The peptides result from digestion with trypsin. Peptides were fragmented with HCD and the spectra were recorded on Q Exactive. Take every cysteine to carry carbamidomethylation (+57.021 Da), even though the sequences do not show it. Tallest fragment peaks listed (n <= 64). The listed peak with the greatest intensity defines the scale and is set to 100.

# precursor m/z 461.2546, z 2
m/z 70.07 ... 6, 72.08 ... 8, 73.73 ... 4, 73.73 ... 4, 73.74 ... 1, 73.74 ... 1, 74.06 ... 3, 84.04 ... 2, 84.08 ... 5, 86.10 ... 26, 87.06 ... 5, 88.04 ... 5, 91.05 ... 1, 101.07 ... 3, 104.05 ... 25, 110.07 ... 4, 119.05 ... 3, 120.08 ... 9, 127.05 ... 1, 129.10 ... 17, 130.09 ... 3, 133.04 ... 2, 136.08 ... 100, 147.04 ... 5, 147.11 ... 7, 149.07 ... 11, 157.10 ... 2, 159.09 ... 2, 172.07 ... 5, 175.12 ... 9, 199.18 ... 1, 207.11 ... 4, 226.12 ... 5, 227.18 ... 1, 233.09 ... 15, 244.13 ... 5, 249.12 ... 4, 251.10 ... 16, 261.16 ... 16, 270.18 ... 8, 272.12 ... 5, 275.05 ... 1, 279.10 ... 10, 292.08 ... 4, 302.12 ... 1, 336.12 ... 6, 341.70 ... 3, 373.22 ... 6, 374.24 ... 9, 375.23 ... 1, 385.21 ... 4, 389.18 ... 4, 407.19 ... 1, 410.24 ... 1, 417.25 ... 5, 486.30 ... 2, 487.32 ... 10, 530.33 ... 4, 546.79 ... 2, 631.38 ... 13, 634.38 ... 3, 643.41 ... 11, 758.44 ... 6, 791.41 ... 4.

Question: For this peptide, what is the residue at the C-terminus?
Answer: K, that is, lysine.

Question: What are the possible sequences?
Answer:
1) YDGVLLNK (almost certain, 99%)

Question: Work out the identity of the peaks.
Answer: 147.11 [y1] | 261.16 [y2] | 374.24 [y3] | 487.32 [y4] | 643.41 [y6] | 758.44 [y7] | 279.10 [b2] | 336.12 [b3] | 129.10 [y1-H2O] | 130.09 [y1-NH3] | 244.13 [y2-NH3] | 251.10 [a2] | 157.10 [int GV] | 199.18 [int LL-CO] | 227.18 [int LL] | 270.18 [int GVL] | 272.12 [int DGV] | 385.21 [int DGVL] | 72.08 [immonium V] | 84.08 [immonium K-NH3] | 86.10 [immonium L/I] | 87.06 [immonium N] | 88.04 [immonium D] | 136.08 [immonium Y]
Probably co-isolated: MCTLLER, 2+, precursor 461.73. Ions: 175.12 [y1] | 292.08 [b2] | 417.25 [y3] | 530.33 [y4] | 631.38 [y5] | 791.41 [y6]